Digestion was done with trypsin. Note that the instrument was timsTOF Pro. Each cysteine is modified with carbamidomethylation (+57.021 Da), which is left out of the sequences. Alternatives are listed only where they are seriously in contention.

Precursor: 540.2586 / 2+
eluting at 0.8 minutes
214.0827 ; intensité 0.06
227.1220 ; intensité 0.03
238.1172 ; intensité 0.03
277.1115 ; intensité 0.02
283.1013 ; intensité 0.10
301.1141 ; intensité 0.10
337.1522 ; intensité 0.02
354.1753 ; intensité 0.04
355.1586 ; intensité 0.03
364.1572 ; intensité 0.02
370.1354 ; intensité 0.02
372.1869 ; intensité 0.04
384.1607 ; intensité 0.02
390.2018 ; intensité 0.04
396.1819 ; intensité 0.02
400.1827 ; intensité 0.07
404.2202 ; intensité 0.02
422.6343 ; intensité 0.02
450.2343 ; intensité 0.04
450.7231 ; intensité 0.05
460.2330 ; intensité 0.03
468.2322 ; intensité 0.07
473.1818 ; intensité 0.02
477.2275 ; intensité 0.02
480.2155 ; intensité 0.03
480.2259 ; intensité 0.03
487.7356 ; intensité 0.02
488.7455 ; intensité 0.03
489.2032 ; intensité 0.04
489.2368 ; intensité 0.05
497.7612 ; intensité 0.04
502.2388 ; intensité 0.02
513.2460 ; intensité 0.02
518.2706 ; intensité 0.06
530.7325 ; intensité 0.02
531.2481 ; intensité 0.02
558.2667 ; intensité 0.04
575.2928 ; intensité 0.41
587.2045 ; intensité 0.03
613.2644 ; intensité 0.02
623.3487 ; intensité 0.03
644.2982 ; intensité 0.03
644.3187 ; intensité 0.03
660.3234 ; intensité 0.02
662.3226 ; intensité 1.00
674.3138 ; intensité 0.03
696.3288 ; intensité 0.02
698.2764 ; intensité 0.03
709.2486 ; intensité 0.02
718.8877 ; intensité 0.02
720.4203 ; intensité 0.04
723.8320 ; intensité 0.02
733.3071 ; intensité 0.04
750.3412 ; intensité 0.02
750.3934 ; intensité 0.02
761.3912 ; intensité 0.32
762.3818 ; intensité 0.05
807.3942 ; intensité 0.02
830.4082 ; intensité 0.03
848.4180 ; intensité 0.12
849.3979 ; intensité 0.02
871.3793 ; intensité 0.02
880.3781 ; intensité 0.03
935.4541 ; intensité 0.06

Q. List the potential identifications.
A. SGSSVSGNTAGR
Confidence: confident

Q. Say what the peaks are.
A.
404.2202,y4
518.2706,y5
575.2928,y6
662.3226,y7
761.3912,y8
848.4180,y9
935.4541,y10
468.2322,y10^2
558.2667,y6-NH3
644.3187,y7-H2O
372.1869,y8-H2O^2
830.4082,y9-H2O
487.7356,y11-H2O^2
214.0827,b3-H2O
301.1141,b4-H2O
400.1827,b5-H2O
531.2481,parent-H2O^2

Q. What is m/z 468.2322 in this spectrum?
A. The annotation at m/z 468.2322 is y10^2, which stands for the last 10 residues (SSVSGNTAGR), charge 2+.